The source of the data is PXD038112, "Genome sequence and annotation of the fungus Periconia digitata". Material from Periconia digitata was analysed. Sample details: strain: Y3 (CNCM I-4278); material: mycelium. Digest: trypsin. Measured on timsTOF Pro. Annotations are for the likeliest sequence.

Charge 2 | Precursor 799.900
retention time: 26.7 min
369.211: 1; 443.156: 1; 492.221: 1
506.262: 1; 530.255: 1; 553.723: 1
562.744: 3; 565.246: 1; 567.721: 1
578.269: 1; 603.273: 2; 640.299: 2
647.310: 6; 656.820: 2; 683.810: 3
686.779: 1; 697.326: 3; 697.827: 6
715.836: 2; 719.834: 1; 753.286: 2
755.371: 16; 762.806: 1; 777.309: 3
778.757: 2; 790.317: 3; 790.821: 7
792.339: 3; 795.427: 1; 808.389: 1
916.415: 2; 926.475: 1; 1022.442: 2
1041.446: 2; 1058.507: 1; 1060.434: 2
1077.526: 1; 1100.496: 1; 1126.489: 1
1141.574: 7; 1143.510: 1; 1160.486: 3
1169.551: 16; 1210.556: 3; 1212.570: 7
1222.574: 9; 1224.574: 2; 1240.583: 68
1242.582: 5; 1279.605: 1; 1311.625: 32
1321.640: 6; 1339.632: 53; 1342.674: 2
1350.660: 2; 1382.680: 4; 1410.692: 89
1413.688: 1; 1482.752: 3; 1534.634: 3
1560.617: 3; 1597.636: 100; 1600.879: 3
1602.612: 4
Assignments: 1212.570 (y12), 926.475 (b9), 1169.551 (b11), 1240.583 (b12), 1339.632 (b13), 1410.692 (b14), 755.371 (b15^2), 369.211 (b4-18), 1222.574 (b12-18), 1321.640 (b13-18), 697.326 (b14-17^2)
Sequences that fit:
- VSISISHSDDQAVAVA 0.80
- none of these 0.20
Neutral mass: 1597.785 Da